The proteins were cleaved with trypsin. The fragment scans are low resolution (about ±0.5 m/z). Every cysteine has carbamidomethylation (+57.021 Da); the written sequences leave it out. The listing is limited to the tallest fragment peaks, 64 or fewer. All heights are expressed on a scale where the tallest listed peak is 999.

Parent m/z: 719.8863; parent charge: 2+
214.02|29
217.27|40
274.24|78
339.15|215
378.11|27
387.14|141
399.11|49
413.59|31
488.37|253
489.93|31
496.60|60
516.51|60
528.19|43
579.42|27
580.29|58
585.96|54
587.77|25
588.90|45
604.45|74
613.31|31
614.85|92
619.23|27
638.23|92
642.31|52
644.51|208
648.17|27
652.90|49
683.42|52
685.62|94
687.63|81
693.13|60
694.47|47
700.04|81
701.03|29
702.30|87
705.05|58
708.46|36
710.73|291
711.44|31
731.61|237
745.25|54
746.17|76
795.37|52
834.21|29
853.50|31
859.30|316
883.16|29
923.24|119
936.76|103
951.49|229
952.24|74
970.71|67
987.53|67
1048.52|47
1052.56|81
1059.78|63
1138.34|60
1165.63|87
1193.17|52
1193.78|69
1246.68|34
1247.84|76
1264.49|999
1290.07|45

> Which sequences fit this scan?
- (-17.03)-QVQLQQSGAEVLR - 0.98

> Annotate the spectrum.
| m/z | ion |
|---|---|
| 339.15 | b(3) |
| 387.14 | y(3) |
| 580.29 | b(5) |
| 614.85 | y(11)(2+) |
| 644.51 | y(6) |
| 708.46 | b(6) |
| 710.73 | precursor-H2O(2+) |
| 731.61 | y(7) |
| 795.37 | b(7) |
| 834.21 | b(8)-H2O |
| 859.30 | y(8) |
| 923.24 | b(9) |
| 987.53 | y(9) |
| 1052.56 | b(10) |
| 1246.68 | b(12)-H2O |
| 1264.49 | b(12) |

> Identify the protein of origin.
Ig-like domain-containing protein (A0ABK0LMJ7, Rattus norvegicus), residues 1 to 13.

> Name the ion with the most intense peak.
The peak at m/z 1264.49 belongs to b(12), i.e. the first 12 residues (QVQLQQSGAEVL), charge 1+.

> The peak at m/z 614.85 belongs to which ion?
That's y(11)(2+) at m/z 614.85, in other words the last 11 residues (QLQQSGAEVLR), charge 2+.